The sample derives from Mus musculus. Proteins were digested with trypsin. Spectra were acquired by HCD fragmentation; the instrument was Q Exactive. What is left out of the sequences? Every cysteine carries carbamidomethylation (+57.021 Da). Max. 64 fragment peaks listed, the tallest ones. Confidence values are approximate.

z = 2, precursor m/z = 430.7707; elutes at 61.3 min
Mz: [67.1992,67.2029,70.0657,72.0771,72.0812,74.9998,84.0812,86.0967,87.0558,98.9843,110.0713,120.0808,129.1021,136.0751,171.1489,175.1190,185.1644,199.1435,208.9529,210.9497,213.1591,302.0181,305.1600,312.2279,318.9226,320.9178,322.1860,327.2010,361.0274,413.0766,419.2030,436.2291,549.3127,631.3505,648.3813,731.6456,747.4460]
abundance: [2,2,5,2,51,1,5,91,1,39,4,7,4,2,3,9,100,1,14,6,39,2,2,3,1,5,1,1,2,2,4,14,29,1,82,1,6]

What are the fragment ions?
a2 185.1644 | immonium L/I 86.0967 | y5 648.3813 | immonium V 72.0812 | b2 213.1591 | y4 549.3127 | y3 436.2291 | y1 175.1190 | immonium F 120.0808 | y6 747.4460 | y3-NH3 419.2030 | internal VV-CO 171.1489 | b3 312.2279 | y2-NH3 305.1600 | y5-NH3 631.3505 | internal VLN 327.2010 | internal VV 199.1435 | immonium N 87.0558 | y2 322.1860

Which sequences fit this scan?
  LVVLNFR	firm

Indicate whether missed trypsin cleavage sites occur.
Missed sites: 0.

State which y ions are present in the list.
y1, y2, y3, y4, y5 and y6.

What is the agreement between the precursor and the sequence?
The calculated m/z comes out at 430.7713, for an error of -1.3 ppm.